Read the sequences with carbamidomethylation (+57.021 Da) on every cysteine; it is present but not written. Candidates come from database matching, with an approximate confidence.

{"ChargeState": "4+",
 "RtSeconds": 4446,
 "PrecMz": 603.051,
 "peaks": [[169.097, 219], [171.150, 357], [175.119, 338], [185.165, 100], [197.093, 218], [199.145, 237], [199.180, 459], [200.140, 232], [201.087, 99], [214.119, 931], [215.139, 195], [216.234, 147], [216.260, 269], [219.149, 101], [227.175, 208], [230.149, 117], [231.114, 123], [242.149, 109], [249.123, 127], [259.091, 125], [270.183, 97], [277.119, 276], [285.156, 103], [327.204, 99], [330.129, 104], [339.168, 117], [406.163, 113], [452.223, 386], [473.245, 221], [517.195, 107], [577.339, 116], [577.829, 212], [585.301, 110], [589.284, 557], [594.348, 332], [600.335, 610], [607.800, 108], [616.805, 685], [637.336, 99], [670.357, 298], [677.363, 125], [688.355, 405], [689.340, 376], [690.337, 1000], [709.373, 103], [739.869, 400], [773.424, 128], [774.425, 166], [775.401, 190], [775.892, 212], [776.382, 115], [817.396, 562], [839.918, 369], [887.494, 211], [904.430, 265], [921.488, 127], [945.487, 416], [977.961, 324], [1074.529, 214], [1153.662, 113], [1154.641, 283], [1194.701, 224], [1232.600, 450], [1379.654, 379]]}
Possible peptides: {"VNLQFEEAVFGTEKEVHYNR": "almost certain, 99%"}
Modified residues: none; Calculated mass: 2408.1761 Da; Share of listed intensity explained: 58%; Cleavages seen: 16 of 19; Protein: Chaperone protein DnaJ (dnaJ, Q8DWH2); Taxon: Streptococcus mutans; Neutral mass: 2408.175 Da
Explained peaks: 175.12 y1, 197.09 b2-NH3, 201.09 int(EA), 214.12 b2, 242.15 int(LQ), 249.12 int(FE-CO), 259.09 int(EE), 277.12 int(FE), 327.20 b3, 330.13 int(EEA), 406.16 int(FEE), 452.22 y3, 473.25 y7++, 585.30 b5-NH3, 589.28 y4, 607.80 y10-H2O++, 616.81 y10++, 688.36 y5, 690.34 y11++, 739.87 y12++, 775.40 y13++, 817.40 y6, 839.92 y14++, 904.43 y15++, 945.49 y7, 977.96 y16++, 1074.53 y8, 1232.60 y10, 1379.65 y11

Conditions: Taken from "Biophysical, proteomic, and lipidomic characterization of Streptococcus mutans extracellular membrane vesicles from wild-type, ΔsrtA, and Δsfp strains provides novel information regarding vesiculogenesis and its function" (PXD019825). Sample from Streptococcus mutans serotype C. Recorded for this sample: material: cytoplasmic membrane; medium: Terleckyj defined medium; genotype: srtA deletion. Proteins were digested with trypsin. The experiment used Q Exactive HF as its mass spectrometer.